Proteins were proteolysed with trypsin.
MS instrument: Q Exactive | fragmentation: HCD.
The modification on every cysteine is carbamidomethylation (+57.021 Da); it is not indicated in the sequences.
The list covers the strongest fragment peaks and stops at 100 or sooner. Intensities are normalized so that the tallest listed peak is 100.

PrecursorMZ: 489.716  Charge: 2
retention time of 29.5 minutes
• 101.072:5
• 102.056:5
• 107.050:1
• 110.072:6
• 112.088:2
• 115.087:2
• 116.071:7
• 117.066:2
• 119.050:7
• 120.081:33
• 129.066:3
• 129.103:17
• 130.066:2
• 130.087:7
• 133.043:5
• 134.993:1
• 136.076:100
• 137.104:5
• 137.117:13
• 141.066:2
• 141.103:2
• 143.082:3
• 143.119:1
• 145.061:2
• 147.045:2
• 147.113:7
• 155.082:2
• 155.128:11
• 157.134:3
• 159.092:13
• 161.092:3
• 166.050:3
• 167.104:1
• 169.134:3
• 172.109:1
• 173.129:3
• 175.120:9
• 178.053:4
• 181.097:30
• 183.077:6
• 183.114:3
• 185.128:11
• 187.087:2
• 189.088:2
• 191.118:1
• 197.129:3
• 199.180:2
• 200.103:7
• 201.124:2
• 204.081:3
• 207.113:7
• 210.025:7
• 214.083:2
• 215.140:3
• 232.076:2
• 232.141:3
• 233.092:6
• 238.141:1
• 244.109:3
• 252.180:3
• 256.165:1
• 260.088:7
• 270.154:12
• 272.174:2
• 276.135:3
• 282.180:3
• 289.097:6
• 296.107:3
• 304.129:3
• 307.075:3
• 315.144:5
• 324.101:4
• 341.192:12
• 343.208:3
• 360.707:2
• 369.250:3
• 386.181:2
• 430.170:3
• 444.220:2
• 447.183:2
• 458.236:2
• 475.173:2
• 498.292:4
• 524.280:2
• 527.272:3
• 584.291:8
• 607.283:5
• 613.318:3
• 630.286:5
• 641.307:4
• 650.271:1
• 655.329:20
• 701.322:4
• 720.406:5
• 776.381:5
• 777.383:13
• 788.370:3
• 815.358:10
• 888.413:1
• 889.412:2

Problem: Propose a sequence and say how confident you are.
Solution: YCAGWADK[+8.0142]
P(correct): 0.99

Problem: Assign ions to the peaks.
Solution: imm C(cam) 133.043 | imm Y 136.076 | y1-18 137.117 | y1 155.128 | imm W 159.092 | y2 270.154 | internal CAG 289.097 | a2 296.107 | internal AGW 315.144 | b2 324.101 | y3 341.192 | internal AGWA 386.181 | internal GWAD 430.170 | internal CAGW 475.173 | y4 527.272 | y5 584.291 | y6 655.329 | y7 815.358

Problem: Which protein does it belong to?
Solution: Aldehyde dehydrogenase 1A1 (ALDH1A1, P00352, Homo sapiens), residues 132 to 139.

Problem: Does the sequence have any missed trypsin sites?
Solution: Zero missed sites.